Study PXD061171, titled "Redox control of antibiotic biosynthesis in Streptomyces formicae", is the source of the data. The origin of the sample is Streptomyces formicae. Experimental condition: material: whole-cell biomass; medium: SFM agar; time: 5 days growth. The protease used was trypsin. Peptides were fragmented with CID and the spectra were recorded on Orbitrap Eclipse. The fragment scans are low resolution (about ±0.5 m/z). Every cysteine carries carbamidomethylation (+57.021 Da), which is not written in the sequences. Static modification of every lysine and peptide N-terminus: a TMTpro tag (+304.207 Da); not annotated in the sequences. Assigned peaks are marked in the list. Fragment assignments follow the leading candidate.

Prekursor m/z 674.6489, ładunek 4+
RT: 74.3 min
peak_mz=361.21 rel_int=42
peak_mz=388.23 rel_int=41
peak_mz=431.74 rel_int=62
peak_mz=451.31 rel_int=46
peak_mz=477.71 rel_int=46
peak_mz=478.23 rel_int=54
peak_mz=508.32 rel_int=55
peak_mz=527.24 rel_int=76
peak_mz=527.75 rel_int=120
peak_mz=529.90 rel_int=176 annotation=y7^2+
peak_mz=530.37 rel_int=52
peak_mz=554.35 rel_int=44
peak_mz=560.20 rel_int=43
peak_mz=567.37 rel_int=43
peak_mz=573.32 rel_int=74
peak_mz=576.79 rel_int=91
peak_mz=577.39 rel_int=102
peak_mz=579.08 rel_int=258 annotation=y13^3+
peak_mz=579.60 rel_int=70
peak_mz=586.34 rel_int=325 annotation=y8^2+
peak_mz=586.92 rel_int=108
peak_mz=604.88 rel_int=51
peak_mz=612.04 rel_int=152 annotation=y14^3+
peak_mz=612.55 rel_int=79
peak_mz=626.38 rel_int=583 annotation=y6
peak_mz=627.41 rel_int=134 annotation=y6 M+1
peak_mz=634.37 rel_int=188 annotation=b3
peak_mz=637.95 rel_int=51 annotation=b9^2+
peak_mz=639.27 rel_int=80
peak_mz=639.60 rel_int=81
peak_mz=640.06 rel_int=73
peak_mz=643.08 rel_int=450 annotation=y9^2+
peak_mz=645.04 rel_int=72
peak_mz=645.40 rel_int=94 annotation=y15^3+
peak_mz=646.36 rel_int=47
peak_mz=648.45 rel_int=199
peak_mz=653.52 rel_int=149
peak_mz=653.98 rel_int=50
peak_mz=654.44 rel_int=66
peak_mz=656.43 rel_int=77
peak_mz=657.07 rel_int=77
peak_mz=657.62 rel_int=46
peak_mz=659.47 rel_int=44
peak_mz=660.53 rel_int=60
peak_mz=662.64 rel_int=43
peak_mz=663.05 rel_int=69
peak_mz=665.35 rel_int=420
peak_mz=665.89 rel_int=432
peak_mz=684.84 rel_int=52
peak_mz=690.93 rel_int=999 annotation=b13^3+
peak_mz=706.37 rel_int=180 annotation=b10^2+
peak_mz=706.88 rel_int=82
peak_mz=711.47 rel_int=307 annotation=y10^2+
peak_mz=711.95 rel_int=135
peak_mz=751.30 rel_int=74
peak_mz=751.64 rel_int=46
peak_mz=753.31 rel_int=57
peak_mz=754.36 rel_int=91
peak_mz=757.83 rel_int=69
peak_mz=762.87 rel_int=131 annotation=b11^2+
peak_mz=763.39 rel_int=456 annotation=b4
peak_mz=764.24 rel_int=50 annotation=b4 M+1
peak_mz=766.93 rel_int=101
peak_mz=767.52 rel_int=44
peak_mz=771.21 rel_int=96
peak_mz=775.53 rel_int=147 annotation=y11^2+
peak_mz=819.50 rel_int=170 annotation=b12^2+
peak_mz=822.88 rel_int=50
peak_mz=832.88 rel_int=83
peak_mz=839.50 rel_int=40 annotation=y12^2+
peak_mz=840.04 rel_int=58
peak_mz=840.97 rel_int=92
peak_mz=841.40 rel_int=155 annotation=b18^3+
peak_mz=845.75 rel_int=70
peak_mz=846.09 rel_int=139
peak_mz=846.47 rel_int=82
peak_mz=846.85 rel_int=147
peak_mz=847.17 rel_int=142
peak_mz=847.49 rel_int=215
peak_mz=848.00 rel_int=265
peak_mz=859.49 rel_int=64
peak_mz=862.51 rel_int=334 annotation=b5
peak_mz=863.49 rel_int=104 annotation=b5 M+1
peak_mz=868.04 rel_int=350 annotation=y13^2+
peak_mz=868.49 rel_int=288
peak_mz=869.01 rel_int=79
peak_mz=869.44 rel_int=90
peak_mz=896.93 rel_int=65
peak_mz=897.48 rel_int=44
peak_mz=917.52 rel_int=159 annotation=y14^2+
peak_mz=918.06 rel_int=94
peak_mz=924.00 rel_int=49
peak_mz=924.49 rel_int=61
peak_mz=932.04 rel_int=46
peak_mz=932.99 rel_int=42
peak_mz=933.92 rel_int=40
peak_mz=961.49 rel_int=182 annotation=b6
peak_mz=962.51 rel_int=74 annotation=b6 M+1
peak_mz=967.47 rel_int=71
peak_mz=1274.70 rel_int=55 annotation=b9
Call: TLDEVVGQQHLLKPGSPLR
ID confidence: confident
Lower-ranked matches: none found
Calculated monoisotopic mass: 2694.5678 Da; Mass error: -0.5 ppm; Explained intensity: 49%; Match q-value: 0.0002; Organism: Streptomyces formicae; Order not shown by the fragments: T1-D3, P14-L18